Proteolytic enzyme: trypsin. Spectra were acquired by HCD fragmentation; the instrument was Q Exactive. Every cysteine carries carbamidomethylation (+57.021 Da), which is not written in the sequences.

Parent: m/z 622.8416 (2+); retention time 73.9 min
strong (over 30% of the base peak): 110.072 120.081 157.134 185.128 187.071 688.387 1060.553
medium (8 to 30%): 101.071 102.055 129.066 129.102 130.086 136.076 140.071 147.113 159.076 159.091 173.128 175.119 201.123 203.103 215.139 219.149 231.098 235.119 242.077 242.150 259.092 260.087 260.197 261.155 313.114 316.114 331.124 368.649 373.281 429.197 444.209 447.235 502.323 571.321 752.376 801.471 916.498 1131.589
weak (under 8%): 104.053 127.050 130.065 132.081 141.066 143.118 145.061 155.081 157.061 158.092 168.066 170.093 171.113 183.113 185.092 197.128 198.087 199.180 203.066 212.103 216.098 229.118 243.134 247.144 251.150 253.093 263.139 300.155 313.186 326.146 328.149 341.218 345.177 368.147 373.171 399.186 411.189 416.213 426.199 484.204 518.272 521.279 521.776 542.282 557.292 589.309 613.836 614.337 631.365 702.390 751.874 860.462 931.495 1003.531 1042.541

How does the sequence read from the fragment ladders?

The neutral mass calculated from the precursor m/z 622.8416 and charge 2+ is 1243.669 Da.

y series read C-terminus first; origin at water plus a proton (19.018):
y1 147.113: +128.095 = K
y2 260.197: +113.084 = L/I
y3 373.281: +113.084 = L/I
y4 502.323: +129.042 = E
y5 631.365: +129.042 = E
y6 688.387: +57.022 = G
y7 801.471: +113.084 = L/I
y8 916.498: +115.027 = D
y9 1003.531: +87.033 = S
y10 1060.553: +57.022 = G
y11 1131.589: +71.036 = A
From the final y ion to the whole peptide (MH+): 113.09 = L/I

b-ion ladder, read starting at the N-terminus, from a single proton (1.007):
b2 185.128: +184.121 = a gap that fits A + L/I (order open)
b3 242.150: +57.022 = G
b5 444.209: +202.059 = a gap that fits A + M, or D + S (order open)
b6 557.292: +113.083 = L/I

matched_peptide = LAGSDIGEELLK; calculated_mass = 1243.666 Da. The steps do not tell L from I, so the letters chosen there are not shown by the ladders.

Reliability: 0.99
Interpreted peaks: E immonium at 102.055 | y1-18 at 129.102 | y1-17 at 130.086 | y1 at 147.113 | a2 at 157.134 | b2 at 185.128 | internal-AGS-18 at 198.087 | internal-AGS at 216.098 | internal-GSD-18 at 242.077 | b3 at 242.150 | internal-GSD at 260.087 | y2 at 260.197 | internal-IGE at 300.155 | internal-GEE at 316.114 | internal-AGSD at 331.124 | internal-GSDI at 373.171 | y3 at 373.281 | a5 at 416.213 | b5-18 at 426.199 | internal-IGEE at 429.197 | b5 at 444.209 | y4 at 502.323 | y10-18(2+) at 521.776 | b6 at 557.292 | precursor-18(2+) at 613.836 | precursor-18(2+) iso1 at 614.337 | y5 at 631.365 | y6 at 688.387 | y7 at 801.471 | y8 at 916.498 | y9 at 1003.531 | y10-18 at 1042.541 | y10 at 1060.553 | y11 at 1131.589